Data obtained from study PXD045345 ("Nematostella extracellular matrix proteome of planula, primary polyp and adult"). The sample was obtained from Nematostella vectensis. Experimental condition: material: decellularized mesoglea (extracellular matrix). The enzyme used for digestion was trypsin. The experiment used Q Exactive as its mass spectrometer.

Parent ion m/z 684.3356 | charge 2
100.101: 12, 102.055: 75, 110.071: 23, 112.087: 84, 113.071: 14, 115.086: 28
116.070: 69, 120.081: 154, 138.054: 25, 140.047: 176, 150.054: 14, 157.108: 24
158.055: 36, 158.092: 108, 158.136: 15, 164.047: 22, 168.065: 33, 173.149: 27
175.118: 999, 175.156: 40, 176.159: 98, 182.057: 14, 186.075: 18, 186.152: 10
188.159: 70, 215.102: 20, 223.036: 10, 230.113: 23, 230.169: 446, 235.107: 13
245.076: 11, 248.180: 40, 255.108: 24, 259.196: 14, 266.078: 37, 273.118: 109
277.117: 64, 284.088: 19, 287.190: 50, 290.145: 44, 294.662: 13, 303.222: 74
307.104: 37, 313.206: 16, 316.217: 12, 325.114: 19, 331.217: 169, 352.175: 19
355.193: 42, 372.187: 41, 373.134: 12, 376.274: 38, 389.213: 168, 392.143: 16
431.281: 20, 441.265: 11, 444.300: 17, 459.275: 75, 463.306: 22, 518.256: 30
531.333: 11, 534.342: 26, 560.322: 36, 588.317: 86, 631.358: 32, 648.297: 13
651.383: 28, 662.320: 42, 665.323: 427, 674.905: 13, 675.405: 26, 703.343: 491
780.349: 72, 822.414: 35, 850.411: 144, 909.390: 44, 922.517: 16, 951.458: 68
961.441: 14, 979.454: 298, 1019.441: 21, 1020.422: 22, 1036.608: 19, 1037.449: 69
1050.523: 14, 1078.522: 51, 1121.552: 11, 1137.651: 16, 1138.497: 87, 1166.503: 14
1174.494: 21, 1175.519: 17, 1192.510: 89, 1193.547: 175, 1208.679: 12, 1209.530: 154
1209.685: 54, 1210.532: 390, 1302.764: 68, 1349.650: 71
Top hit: (tmt)-TQEDFEVDR
Estimated probability: 99%
Close rivals: none in contention
Modifications: a TMT 6/10/11-plex tag on the N-terminus; Calculated monoisotopic mass: 1366.6568 Da; Intensity explained: 67%; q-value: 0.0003; Protein's organism: Nematostella vectensis; Measured neutral mass: 1366.657 Da; Stretches of unproven order: none
Peak identities: immonium E at 102.055 | immonium R-NH3 at 112.087 | immonium F at 120.081 | y_1-H2O at 157.108 | y_1-NH3 at 158.092 | y_1 at 175.118 | int VD at 215.102 | tag ion at 230.169 | int ED at 245.076 | y_2-NH3 at 273.118 | int FE at 277.117 | y_2 at 290.145 | a_1 at 303.222 | b_1 at 331.217 | y_3-NH3 at 372.187 | int QED at 373.134 | y_3 at 389.213 | int EDF at 392.143 | a_2 at 431.281 | b_2-H2O at 441.265 | b_2 at 459.275 | y_4 at 518.256 | a_3 at 560.322 | b_3 at 588.317 | y_5-NH3 at 648.297 | y_5 at 665.323 | b_4 at 703.343 | y_6 at 780.349 | a_5 at 822.414 | b_5 at 850.411 | y_7 at 909.390 | a_6 at 951.458 | b_6-H2O at 961.441 | b_6 at 979.454 | y_8-H2O at 1019.441 | y_8-NH3 at 1020.422 | y_8 at 1037.449 | a_7 at 1050.523 | b_7 at 1078.522 | b_8 at 1193.547